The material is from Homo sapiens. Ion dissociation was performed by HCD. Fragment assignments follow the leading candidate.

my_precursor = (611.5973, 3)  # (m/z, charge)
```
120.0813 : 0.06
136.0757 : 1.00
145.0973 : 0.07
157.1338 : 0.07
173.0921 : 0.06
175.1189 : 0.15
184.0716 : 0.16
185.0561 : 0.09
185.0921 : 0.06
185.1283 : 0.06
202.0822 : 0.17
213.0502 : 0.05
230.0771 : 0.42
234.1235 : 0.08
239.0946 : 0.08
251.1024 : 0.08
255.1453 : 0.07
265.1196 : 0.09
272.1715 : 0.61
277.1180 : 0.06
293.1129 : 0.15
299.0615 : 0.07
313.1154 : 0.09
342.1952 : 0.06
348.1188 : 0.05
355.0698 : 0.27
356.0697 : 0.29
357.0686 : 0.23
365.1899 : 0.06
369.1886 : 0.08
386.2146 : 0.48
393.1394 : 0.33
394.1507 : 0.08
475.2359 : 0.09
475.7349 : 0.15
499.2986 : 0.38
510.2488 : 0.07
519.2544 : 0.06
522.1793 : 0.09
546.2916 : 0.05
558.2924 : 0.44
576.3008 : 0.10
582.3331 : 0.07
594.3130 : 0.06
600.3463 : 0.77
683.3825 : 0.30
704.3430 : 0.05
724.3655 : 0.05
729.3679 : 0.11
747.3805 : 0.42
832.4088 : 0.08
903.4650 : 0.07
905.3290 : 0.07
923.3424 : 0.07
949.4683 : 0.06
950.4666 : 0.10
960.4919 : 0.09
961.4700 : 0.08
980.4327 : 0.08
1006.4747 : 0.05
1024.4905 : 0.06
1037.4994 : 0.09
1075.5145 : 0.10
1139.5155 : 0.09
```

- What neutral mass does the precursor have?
  From (m/z − 1.00728) × 3 we get 1831.770 Da.

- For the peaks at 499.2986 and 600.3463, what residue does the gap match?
  A difference of 101.0477 is observed; it matches threonine (T), residue mass 101.0477.

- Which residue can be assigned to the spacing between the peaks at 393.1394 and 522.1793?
  Measured gap 129.0399 versus residue mass 129.0426: a match to glutamate (E).

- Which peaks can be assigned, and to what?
  y1 at 175.12, y2 at 272.17, y3 at 386.21, y4 at 499.30, y5 at 600.35, y6 at 747.38, y9 at 1024.49, y10 at 1139.52, b2 at 230.08, b3 at 393.14, b4 at 522.18, b9 at 923.34, y2-NH3 at 255.15, y3-NH3 at 369.19, y5-H2O at 582.33, y6-CH4SO at 683.38, y6-H2O at 729.37, y6-H2O 2+ at 365.19, y8-CH4SO at 903.47, y8-H2O 2+ at 475.24, y9-CH4SO at 960.49, y9-H2O at 1006.47, y10-CH4SO at 1075.51, b2-NH3 at 213.05, b9-H2O at 905.33, a2 at 202.08, internal TA-CO at 145.10, internal TA at 173.09, internal YE-CO at 265.12, internal YE at 293.11, Imm-Y at 136.08

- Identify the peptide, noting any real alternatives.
  NDYETADGGYM[+15.9949]TLNPR
Posterior probability: 99%